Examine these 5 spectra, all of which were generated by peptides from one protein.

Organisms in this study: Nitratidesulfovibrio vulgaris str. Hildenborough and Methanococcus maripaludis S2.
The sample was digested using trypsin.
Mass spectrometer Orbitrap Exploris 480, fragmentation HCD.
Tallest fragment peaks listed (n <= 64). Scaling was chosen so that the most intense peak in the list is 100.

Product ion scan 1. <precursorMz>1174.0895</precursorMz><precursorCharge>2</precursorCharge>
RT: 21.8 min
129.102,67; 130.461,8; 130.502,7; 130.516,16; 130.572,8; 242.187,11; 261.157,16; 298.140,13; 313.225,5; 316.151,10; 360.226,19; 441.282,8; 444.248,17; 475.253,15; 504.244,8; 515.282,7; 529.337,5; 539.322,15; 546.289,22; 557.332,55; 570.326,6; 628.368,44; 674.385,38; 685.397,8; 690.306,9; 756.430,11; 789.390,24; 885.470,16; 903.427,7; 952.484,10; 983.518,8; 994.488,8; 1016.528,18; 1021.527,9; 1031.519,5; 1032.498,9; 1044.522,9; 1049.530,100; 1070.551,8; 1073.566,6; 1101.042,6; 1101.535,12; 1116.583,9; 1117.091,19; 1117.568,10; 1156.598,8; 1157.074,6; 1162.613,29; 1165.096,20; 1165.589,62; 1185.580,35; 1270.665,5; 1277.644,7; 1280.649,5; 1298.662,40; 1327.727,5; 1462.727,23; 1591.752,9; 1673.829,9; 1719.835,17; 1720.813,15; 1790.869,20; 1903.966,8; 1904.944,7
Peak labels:
129.102: y1-H2O
242.187: internal IK
261.157: y2
298.140: b3-H2O
313.225: internal KIA
316.151: b3
360.226: y3
444.248: b4
475.253: y4
504.244: internal PYDK
529.337: a5
539.322: b5-H2O
546.289: y5
557.332: b5
628.368: b6
674.385: y6
685.397: b7
756.430: b8
885.470: b9
952.484: y8
994.488: b19^2
1016.528: y19^2
1031.519: y9-H2O
1032.498: y9-NH3
1049.530: y9
1070.551: b11
1101.042: b21^2
1101.535: b21^2 iso1
1116.583: y21^2
1117.091: y21^2 iso1
1162.613: y10
1165.096: p-H2O^2
1165.589: p-NH3^2
1185.580: b12
1270.665: a13
1277.644: y11
1280.649: b13-H2O
1298.662: b13
1462.727: y13
1591.752: y14
1673.829: b16
1719.835: y16
1790.869: y17
1903.966: y18
Candidates, best first:
- DSIKIAGAEGQDIPYDKADVNK 0.90

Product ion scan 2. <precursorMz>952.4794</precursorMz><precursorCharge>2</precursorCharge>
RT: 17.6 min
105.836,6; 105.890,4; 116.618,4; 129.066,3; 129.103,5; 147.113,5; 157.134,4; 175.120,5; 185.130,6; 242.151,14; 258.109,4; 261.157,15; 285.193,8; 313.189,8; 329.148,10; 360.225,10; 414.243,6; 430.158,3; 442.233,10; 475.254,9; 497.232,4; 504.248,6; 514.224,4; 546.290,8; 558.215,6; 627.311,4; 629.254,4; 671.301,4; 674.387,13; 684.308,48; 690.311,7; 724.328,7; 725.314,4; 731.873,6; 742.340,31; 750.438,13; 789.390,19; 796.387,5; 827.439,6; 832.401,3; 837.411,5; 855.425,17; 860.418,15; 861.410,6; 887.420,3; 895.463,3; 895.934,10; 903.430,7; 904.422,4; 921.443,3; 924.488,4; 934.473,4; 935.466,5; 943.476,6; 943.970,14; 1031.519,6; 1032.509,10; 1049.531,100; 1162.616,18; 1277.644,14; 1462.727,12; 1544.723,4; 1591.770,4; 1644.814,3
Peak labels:
129.066: internal AG
129.103: y1-H2O
147.113: y1
157.134: a2
185.130: b2
242.151: b3
258.109: internal GAE
261.157: y2
285.193: a4
313.189: b4
329.148: internal DVN
360.225: y3
430.158: internal EGQD
442.233: b5
475.254: y4
504.248: internal PYDK
546.290: y5
627.311: b7
674.387: y6
690.311: internal PYDKAD
724.328: b8-H2O
725.314: b8-NH3
731.873: y13^2
742.340: b8
796.387: y14^2
837.411: b9-H2O
855.425: b9
860.418: y16^2
887.420: y17-NH3^2
895.934: y17^2
934.473: b10-H2O
943.476: p-H2O^2
943.970: p-NH3^2
1031.519: y9-H2O
1032.509: y9-NH3
1049.531: y9
1162.616: y10
1277.644: y11
1462.727: y13
1544.723: b15
1591.770: y14
Candidates, best first:
- IAGAEGQDIPYDKADVNK 0.99

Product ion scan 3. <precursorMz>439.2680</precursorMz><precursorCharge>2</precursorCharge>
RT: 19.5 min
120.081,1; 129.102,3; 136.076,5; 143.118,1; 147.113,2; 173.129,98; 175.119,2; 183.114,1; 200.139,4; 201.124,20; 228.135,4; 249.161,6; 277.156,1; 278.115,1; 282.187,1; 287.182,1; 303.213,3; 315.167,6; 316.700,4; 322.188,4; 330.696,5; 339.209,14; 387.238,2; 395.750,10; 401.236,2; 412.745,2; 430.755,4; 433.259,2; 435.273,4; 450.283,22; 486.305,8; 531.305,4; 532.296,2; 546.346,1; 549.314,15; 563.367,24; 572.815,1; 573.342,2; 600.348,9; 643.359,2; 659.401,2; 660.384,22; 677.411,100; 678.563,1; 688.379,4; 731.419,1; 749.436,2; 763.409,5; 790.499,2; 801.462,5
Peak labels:
120.081: Imm-F
129.102: y1-H2O
147.113: y1
173.129: a2
183.114: b2-H2O
200.139: internal LN-CO
201.124: b2
228.135: internal LN
282.187: y4^2
303.213: y2
315.167: b3
330.696: y5-NH3^2
339.209: y5^2
387.238: y6-NH3^2
395.750: y6^2
430.755: p-NH3^2
433.259: y3-NH3
450.283: y3
531.305: internal NLFR
546.346: y4-NH3
563.367: y4
660.384: y5-NH3
677.411: y5
731.419: b6
790.499: y6
Candidates, best first:
- SLNLFRK 0.99

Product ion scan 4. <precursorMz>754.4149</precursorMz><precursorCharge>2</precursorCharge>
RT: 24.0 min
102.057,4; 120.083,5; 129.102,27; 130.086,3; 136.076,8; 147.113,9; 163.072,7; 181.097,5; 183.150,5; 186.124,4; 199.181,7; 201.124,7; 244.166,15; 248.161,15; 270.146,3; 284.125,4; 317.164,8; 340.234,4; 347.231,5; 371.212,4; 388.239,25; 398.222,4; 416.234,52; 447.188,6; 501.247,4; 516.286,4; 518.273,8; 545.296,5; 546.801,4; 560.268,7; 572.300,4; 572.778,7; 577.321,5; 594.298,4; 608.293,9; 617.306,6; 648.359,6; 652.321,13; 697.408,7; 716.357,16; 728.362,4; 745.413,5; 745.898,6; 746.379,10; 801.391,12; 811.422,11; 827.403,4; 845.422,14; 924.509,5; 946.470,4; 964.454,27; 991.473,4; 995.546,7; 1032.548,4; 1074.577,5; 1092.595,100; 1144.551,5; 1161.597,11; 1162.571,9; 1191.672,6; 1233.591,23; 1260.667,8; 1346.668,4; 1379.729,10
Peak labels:
129.102: y1-H2O
130.086: y1-NH3
136.076: Imm-Y
147.113: y1
186.124: b2
201.124: internal VT
248.161: y2
317.164: b3
347.231: y3
388.239: a4
398.222: b4-H2O
416.234: b4
516.286: internal PAIYA
546.801: y10^2
572.300: b11-H2O^2
577.321: y5
648.359: y6
697.408: b7
745.413: p-H2O^2
745.898: p-NH3^2
811.422: y7
924.509: y8
995.546: y9
1032.548: b10
1074.577: y10-H2O
1092.595: y10
1161.597: b11
1191.672: y11
1260.667: b12
1379.729: y13
Candidates, best first:
- KGMVPAIYATEVTK 0.99

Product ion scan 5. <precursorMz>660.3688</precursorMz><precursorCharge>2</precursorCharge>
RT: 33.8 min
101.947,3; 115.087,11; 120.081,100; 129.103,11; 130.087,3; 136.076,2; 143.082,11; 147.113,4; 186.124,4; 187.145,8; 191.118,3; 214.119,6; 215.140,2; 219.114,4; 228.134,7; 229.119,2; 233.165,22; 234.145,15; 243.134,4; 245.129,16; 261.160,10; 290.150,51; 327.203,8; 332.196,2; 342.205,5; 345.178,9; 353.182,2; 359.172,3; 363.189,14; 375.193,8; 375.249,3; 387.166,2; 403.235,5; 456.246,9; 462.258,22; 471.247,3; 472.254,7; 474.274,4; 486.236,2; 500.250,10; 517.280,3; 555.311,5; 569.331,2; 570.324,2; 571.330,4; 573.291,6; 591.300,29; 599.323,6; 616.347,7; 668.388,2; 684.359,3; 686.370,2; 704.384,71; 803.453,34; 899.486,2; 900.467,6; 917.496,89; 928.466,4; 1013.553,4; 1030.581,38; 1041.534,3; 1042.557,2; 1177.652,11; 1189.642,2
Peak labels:
115.087: a2
120.081: Imm-F
129.103: y1-H2O
130.087: y1-NH3
143.082: b2
147.113: y1
186.124: internal NV-CO
191.118: internal AF-CO
214.119: internal NV
215.140: internal IE-CO
219.114: internal AF
228.134: internal LN
229.119: internal EV
233.165: internal FL-CO
234.145: y2
243.134: internal IE
261.160: internal FL
290.150: b3
327.203: internal LNV
332.196: internal AFL
342.205: internal VIE
345.178: y3-H2O
363.189: y3
403.235: b4
456.246: internal NVIE
462.258: y4
471.247: internal IEVE
474.274: internal FLNV
500.250: b5-NH3
517.280: b5
573.291: y5-H2O
591.300: y5
599.323: b6-NH3
616.347: b6
686.370: y6-H2O
704.384: y6
803.453: y7
899.486: y8-H2O
900.467: y8-NH3
917.496: y8
1013.553: y9-NH3
1030.581: y9
1177.652: y10
Candidates, best first:
- AAFLNVIEVESK 0.99

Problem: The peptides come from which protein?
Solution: Rhodopsin-like GPCR superfamily:Beta-lactamase-like (MMP0431, Q6M041, Methanococcus maripaludis).

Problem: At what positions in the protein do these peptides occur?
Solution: KGMVPAIYATEVTK (71-84), DSIKIAGAEGQDIPYDKADVNK (93-114), IAGAEGQDIPYDKADVNK (97-114), SLNLFRK (115-121), AAFLNVIEVESK (276-287).

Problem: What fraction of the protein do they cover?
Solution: Sequence coverage is 13% (55 of 433 residues).